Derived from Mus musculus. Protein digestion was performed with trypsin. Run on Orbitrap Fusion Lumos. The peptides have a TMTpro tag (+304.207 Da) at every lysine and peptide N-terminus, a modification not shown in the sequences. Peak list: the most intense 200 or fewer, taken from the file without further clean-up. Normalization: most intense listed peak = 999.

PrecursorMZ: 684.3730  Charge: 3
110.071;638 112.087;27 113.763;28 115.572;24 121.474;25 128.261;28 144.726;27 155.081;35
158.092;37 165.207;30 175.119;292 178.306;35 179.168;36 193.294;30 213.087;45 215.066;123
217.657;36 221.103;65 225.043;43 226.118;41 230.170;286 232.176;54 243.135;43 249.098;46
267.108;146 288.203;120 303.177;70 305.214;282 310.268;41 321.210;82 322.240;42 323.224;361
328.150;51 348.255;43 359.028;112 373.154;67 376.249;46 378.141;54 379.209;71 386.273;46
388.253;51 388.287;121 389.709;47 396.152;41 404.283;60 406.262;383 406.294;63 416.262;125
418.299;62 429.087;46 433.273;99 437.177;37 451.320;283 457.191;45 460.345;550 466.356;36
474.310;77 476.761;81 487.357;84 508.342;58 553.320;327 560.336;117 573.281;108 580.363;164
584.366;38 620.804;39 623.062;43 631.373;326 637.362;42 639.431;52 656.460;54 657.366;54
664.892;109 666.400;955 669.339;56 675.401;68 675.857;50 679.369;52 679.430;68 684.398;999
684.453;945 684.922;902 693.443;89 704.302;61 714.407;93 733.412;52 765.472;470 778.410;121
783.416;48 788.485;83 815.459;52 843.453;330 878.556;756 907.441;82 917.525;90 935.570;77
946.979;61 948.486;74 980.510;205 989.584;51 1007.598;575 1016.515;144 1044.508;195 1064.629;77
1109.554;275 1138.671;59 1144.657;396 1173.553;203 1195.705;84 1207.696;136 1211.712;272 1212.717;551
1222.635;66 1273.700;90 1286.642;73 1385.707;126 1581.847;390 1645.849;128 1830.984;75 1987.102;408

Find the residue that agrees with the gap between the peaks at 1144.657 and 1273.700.
The peaks are 129.043 apart, matching glutamate (E) with residue mass 129.043.

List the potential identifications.
TPGAM(+15.99)EHELVLHQLR, almost certain

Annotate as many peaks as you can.
666.400 (y5), 878.556 (y7), 110.071 (immonium H), 1007.598 (y8), 765.472 (y6), 1144.657 (y9), 1581.847 (y14-64), 406.262 (b1), 843.453 (b6-64), 553.320 (y4), 631.373 (b4), 175.119 (y1), 305.214 (intact tag), 1109.554 (b8-64), 980.510 (b7-64), 1173.553 (b8), 1044.508 (b7), 267.108 (internal-EH), 1016.515 (a7), 1645.849 (y14), 1385.707 (b10), 416.262 (y3), 778.410 (b5), 288.203 (y2), 560.336 (b3), 714.407 (b5-64), 1273.700 (y10), 1286.642 (b9), 379.209 (internal-LHQ), 373.154 (internal-PGAM(+15.99)), 1222.635 (b9-64), 378.141 (internal-EHE-18), 989.584 (y8-18), 249.098 (internal-EH-18), 243.135 (internal-EL), 226.118 (internal-PGA), 396.152 (internal-EHE), 158.092 (y1-17), 155.081 (internal-PG), 112.087 (immonium R-17)

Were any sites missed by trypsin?
Count: 0.